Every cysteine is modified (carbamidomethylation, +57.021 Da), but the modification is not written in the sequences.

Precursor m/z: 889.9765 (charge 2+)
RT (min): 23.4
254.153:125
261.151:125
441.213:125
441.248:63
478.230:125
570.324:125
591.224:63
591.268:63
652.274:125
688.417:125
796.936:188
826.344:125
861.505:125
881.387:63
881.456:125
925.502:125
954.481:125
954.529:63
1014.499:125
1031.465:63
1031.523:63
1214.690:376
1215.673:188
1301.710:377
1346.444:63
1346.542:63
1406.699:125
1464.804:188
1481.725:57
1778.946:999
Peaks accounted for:
- y2, 261.151
- y8, 861.505
- y11, 1214.690
- y12, 1301.710
- y13, 1464.804
- y14^2, 796.936
- b4, 478.230
- b9, 1031.523
- b9-NH3, 1014.499
- precursor-NH3^2, 881.456
- precursor, 1778.946
What it could be: {"GEKYSPQQIGGFILNK": "90%"}
Chemical formula: C81H127N21O24
Calculated monoisotopic mass: 1777.9363 Da
Precursor mass error: +1.2 ppm
Precursor neutral mass: 1777.938 Da
Stretches of unproven order: G1-E2, P6-Q8, G10-L14, N15-K16

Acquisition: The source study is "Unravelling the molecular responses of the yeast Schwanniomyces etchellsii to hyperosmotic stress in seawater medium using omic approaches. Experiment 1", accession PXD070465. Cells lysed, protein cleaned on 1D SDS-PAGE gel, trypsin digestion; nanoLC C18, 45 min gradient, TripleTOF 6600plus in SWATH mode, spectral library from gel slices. Conditions of this sample: organism: Schwanniomyces etchellsii; strain: CECT 11406; material: yeast cells. enzyme=trypsin. Acquisition instrument: TripleTOF 6600+.